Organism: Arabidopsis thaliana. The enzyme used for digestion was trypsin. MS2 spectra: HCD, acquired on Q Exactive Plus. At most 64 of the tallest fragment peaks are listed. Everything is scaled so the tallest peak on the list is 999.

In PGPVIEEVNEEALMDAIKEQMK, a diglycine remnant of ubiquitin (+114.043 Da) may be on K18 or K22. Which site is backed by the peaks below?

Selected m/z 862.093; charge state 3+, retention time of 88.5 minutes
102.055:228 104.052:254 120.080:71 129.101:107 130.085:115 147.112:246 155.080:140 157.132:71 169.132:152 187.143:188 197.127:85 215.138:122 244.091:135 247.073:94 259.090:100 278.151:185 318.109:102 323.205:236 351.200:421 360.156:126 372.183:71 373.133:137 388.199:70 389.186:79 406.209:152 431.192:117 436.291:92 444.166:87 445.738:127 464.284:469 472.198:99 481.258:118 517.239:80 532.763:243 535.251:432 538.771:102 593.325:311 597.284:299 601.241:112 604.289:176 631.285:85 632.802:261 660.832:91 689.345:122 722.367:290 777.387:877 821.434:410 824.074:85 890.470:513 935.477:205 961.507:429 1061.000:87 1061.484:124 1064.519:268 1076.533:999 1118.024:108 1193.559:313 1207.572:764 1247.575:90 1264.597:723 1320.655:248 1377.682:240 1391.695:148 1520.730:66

K18 carries the modification: PGPVIEEVNEEALMDAIK[GG]EQMK. y1 at 147.112, y2 at 278.151 and y4 at 535.251 will fit K18 but will not fit K22.

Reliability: confident, 99%
Interpreted peaks:
| m/z | ion |
|---|---|
| 102.055 | imm E |
| 104.052 | imm M |
| 129.101 | y1-H2O |
| 130.085 | y1-NH3 |
| 147.112 | y1 |
| 155.080 | b2 |
| 169.132 | int(PV-CO) |
| 197.127 | int(PV) |
| 244.091 | int(NE) |
| 247.073 | int(MD) |
| 259.090 | int(EE) |
| 278.151 | y2 |
| 318.109 | int(MDA) |
| 323.205 | a4 |
| 351.200 | b4 |
| 360.156 | int(LMD) |
| 372.183 | int(K[GG]E) |
| 373.133 | int(NEE) |
| 388.199 | y3-H2O |
| 389.186 | y3-NH3 |
| 406.209 | y3 |
| 431.192 | int(ALMD) |
| 436.291 | a5 |
| 444.166 | int(NEEA) |
| 445.738 | y6^2 |
| 464.284 | b5 |
| 472.198 | int(EEVN) |
| 481.258 | y7^2 |
| 517.239 | y4-H2O |
| 535.251 | y4 |
| 538.771 | y8^2 |
| 593.325 | b6 |
| 604.289 | y9^2 |
| 631.285 | int(K[GG]EQM) |
| 660.832 | y10^2 |
| 722.367 | b7 |
| 777.387 | y5 |
| 821.434 | b8 |
| 890.470 | y6 |
| 935.477 | b9 |
| 961.507 | y7 |
| 1064.519 | b10 |
| 1076.533 | y8 |
| 1193.559 | b11 |
| 1207.572 | y9 |
| 1247.575 | b12-NH3 |
| 1264.597 | b12 |
| 1320.655 | y10 |
| 1377.682 | b13 |
| 1391.695 | y11 |
| 1520.730 | y12 |